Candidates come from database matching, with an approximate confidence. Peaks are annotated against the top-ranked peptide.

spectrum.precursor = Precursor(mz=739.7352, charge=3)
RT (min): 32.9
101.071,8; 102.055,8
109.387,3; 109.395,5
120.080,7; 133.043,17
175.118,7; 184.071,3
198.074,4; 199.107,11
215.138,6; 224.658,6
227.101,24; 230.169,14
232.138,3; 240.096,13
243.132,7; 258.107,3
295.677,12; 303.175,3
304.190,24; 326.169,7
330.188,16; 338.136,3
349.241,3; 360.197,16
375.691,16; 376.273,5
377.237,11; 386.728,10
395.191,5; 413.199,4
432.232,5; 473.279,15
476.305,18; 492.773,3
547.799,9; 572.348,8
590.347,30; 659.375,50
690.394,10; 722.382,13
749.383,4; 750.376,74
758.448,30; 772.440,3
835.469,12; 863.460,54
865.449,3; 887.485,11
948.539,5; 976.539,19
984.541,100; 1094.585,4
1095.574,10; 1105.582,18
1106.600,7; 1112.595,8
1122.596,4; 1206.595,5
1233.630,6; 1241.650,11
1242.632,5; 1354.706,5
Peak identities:
| m/z | ion |
|---|---|
| 175.118 | y1 +R |
| 232.138 | y2 +G |
| 303.175 | y3 +A |
| 360.197 | y4 +G |
| 473.279 | y5 +L |
| 572.348 | y6 +V |
| 659.375 | y7 +S |
| 330.188 | y7++ |
| 758.448 | y8 +V |
| 887.485 | y9 +E |
| 984.541 | y10 +P |
| 492.773 | y10++ |
| 1112.595 | y11 +Q |
| 1241.650 | y12 +E |
| 1354.706 | y13 +L |
| 377.237 | b1 +(+229.16)-F |
| 476.305 | b2 +V |
| 590.347 | b3 +N |
| 750.376 | b4 +C(+57.02) |
| 863.460 | b5 +L |
| 976.539 | b6 +L |
| 1105.582 | b7 +E |
| 1233.630 | b8 +Q |
| 1094.585 | y11-H2O |
| 1095.574 | y11-NH3 |
| 547.799 | y11-H2O++ |
| 349.241 | a1 |
| 722.382 | a4 |
| 199.107 | int. PE-CO |
| 215.138 | int. LE-CO |
| 227.101 | int. PE |
| 240.096 | int. EQ-H2O |
| 243.132 | int. LE |
| 258.107 | int. EQ |
| 326.169 | int. PEV |
| 413.199 | int. PEVS |
| 101.071 | imm Q |
| 102.055 | imm E |
| 120.080 | imm F |
| 133.043 | imm C(cam) |
| 230.169 | intact tag |
Interpretation: (+229.16)-FVNC(+57.02)LLEQPEVSVLGAGR
Estimated confidence: 99%
Modified residues: a TMT 6/10/11-plex tag on the N-terminus and carbamidomethylation on C4; Elemental formula: C95[13C]4H162N25[15N]O29S; Calculated monoisotopic mass: 2216.1826 Da; Precursor mass error: +0.5 ppm; Share of listed intensity explained: 81%; Protein: Rab3 GTPase-activating protein catalytic subunit (RAB3GAP1, A0A8V0ZAZ7); Protein's organism: Gallus gallus; Precursor neutral mass: 2216.184 Da; Order taken from the database: none

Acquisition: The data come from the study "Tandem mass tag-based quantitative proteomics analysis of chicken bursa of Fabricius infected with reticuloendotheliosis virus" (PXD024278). Source organism: Gallus gallus. Sample details: strain: specific-pathogen-free chicken; material: bursa of Fabricius; fraction: 8. Proteolysis was carried out with trypsin. Setup: Q Exactive Plus, HCD.